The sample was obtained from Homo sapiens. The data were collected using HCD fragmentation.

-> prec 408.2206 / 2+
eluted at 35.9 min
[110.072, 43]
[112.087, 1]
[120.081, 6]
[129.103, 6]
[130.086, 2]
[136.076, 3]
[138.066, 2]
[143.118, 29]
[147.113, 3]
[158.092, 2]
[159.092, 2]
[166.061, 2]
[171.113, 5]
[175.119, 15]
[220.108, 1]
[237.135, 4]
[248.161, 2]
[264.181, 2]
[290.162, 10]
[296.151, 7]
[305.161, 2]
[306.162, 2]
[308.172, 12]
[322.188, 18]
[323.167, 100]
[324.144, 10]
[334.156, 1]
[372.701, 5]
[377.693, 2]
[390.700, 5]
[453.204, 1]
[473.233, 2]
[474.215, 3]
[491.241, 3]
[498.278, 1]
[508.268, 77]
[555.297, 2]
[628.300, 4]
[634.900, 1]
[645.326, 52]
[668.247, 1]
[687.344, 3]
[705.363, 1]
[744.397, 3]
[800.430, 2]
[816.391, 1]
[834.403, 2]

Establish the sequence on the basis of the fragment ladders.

The neutral mass calculated from the precursor m/z 408.2206 and charge 2+ is 814.427 Da.

y fragments, read from the C-terminus, starting with one water and one proton (19.018):
y1 175.119: +156.101 = R
y2 322.188: +147.069 = F
y3 508.268: +186.080 = W
y4 645.326: +137.058 = H
y5 744.397: +99.071 = V
Step from the last y ion to MH+: 71.04 = A

Reading from the N-terminal end, the b series starts at a proton (1.007):
b2 171.113: +170.106 = a gap that fits A + V, or G + L/I (order open)
b3 308.172: +137.059 = H
MH+ - H2O - last b ion: 489.25 = residues left unassigned

The match is AVHWFR (calculated mass 814.424 Da).

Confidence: confident, 99%
Peak annotations: 110.072 -> immonium H; 112.087 -> immonium R-NH3; 120.081 -> immonium F; 143.118 -> a2; 158.092 -> y1-NH3; 159.092 -> immonium W; 171.113 -> b2; 175.119 -> y1; 237.135 -> internal-VH; 290.162 -> b3-H2O; 296.151 -> internal-HW-CO; 305.161 -> y2-NH3; 306.162 -> internal-WF-CO; 308.172 -> b3; 322.188 -> y2; 323.167 -> y4^2; 324.144 -> internal-HW; 334.156 -> internal-WF; 372.701 -> y5^2; 491.241 -> y3-NH3; 508.268 -> y3; 628.300 -> y4-NH3; 645.326 -> y4; 744.397 -> y5